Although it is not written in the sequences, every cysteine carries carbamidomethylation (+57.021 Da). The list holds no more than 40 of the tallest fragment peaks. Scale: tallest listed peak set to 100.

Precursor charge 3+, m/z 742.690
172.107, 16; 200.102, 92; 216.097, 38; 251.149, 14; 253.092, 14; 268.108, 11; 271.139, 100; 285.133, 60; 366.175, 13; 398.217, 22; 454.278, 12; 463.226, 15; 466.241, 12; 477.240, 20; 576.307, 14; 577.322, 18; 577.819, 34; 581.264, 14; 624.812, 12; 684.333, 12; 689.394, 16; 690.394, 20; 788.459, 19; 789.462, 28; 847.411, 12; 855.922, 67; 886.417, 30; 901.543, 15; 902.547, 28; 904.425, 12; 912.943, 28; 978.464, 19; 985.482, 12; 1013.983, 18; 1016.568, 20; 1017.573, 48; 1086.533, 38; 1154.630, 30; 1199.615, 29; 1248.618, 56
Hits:
1) [+43.0058]-GVAMNPVEHPFGGGNHQHIGK 90%
Share of listed intensity explained: 43%; Backbone bonds with an ion: 6 of 20
Identified fragments:
172.107	a2
200.102	b2
251.149	internal-HI
271.139	b3
366.175	internal-VEH
454.278	y4
463.226	internal-PVEH
624.812	y12^2+
847.411	y16-NH3^2+
855.922	y16^2+
904.425	y17-NH3^2+
912.943	y17^2+
1013.983	y19^2+
1248.618	y12

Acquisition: Material from Homo sapiens was analysed. Peptides were generated by digestion with trypsin. These are HCD spectra.